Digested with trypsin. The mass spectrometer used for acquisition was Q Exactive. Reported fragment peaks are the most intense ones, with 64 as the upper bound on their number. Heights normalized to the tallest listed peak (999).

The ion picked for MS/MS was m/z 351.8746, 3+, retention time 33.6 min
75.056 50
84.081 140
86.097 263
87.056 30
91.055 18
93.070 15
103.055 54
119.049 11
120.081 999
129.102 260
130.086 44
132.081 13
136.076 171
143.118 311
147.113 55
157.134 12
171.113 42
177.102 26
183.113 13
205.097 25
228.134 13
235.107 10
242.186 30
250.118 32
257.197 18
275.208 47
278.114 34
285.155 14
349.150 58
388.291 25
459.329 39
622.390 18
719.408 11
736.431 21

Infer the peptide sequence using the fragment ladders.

The precursor ion (m/z 351.8746, charge 3+) has a neutral mass of 1052.602 Da.

Stepping through the y ions from the C-terminus, beginning from water plus a proton (19.018):
y1 147.113: +128.095 = K
y2 275.208: +128.095 = K
y3 388.291: +113.083 = L/I
y4 459.329: +71.038 = A
y5 622.390: +163.061 = Y
y6 736.431: +114.041 = N
Gap from the last y ion to MH+: 317.18 = a stretch that the mass alone does not identify

So far the sequence reads {317.18}NYALKK, with masses in place of the unread parts. L stands for leucine or isoleucine, which have the same mass.

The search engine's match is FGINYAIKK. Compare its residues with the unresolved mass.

The gap of 317.18 is FGI, calculated 317.174.
The peptide's calculated mass is 1052.602 Da.

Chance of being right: 0.99
Matched peaks:
120.081  imm. F
143.118  internal GI-CO
86.097  imm. L/I
129.102  y1-H2O+
136.076  imm. Y
84.081  imm. K-NH3
349.150  internal NYA
147.113  y1+
275.208  y2+
130.086  y1-NH3+
171.113  internal GI
459.329  y4+
278.114  internal NY
250.118  internal NY-CO
242.186  internal IK
87.056  imm. N
177.102  a2+
388.291  y3+
205.097  b2+
736.431  y6+
622.390  y5+
257.197  y2-H2O+
285.155  internal GIN
228.134  internal IN
719.408  y6-NH3+
235.107  internal YA